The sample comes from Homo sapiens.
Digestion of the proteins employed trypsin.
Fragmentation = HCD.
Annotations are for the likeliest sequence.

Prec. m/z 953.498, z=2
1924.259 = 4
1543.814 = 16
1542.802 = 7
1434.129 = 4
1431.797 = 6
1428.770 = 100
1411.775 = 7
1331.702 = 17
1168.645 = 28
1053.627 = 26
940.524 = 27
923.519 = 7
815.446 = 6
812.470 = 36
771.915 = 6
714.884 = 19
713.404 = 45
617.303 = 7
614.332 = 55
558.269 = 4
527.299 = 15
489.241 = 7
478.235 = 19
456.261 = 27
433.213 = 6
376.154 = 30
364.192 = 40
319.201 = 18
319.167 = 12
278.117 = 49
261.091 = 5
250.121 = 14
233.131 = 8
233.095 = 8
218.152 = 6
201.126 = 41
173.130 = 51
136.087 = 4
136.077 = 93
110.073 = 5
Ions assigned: {"218.152": "y2 +AK", "319.201": "y3 +T", "456.261": "y4 +H", "527.299": "y5 +A", "614.332": "y6 +S", "713.404": "y7 +V", "812.470": "y8 +V", "940.524": "y9 +Q", "1168.645": "y11 +DL", "1331.702": "y12 +Y", "1428.770": "y13 +P", "714.884": "y13(2+)", "1542.802": "y14 +N", "771.915": "y14(2+)", "201.126": "b2 +SL", "364.192": "b3 +Y", "478.235": "b4 +N", "173.130": "a2", "250.121": "internal YN-CO", "278.117": "internal YN", "376.154": "internal PYD", "489.241": "internal PYDL", "617.303": "internal PYDLQ", "110.073": "immonium H", "136.077": "immonium Y"}
Rank 1: SLYNPYDLQVVSAHTAK
Assignment confidence: firm, 99%
Close rivals: none found
PTMs: none
Monoisotopic mass: 1904.9632 Da
Explained intensity: 86%
Backbone bonds with an ion: 13 of 16
From protein: Dynein axonemal heavy chain 14 (DNAH14, Q0VDD8)
Residues: 313-329
Species: Homo sapiens
Precursor neutral mass: 1904.981 Da